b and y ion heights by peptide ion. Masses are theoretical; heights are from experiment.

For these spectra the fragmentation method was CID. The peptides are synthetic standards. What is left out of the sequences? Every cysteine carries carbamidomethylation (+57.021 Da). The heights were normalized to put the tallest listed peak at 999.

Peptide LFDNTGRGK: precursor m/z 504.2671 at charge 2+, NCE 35
147.113 20 y1
204.134 50 y2
259.656 20 y5^2
261.160 270 b2
316.677 150 y6^2
360.235 30 y3
374.191 470 y7^2
376.187 240 b3
402.704 20 b7^2
417.257 290 y4
431.214 20 b8^2
447.725 799 y8^2
490.230 80 b4
518.305 180 y5
591.277 60 b5
632.347 500 y6
747.374 999 y7
804.400 80 b7
861.421 180 b8
894.443 60 y8

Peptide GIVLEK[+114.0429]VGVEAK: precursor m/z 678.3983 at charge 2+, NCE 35
218.150 120 y2
270.181 230 b3
347.193 320 y3
383.265 70 b4
427.261 210 b7^2
446.261 260 y4
455.771 50 b8^2
487.269 90 y8^2
503.282 959 y5
505.306 20 b9^2
512.308 140 b5
543.811 999 y9^2
569.827 40 b10^2
593.346 879 y10^2
602.351 519 y6
605.346 20 b11^2
649.888 300 y11^2
754.446 220 b6
844.489 619 y7
853.514 529 b7
910.536 190 b8
973.531 669 y8
1009.604 539 b9
1086.615 440 y9
1138.647 220 b10
1185.684 60 y10
1209.684 190 b11

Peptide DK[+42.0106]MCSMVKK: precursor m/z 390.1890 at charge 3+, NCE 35
147.113 20 y1
275.208 20 y2
286.140 160 b2
296.678 30 y5^2
374.276 60 y3
376.693 190 y6^2
417.180 30 b3
442.214 999 y7^2
505.317 30 y4
511.727 10 b8^2
527.266 140 y8^2
577.211 10 b4
592.349 30 y5
664.243 20 b5
752.379 10 y6

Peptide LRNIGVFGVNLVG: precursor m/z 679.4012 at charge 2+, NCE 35
270.192 20 b2
288.192 10 y3
327.208 50 b6^2
384.235 50 b3
402.235 30 y4
478.787 20 b9^2
497.319 50 b4
535.809 160 b10^2
554.341 50 b5
558.325 40 y6
592.351 869 b11^2
622.859 30 y12^2
641.885 999 b12^2
653.409 220 b6
705.393 150 y7
800.478 140 b7
804.461 20 y8
857.499 30 b8
861.483 20 y9
956.568 230 b9
974.567 10 y10
1070.611 70 b10
1088.610 20 y11
1183.695 90 b11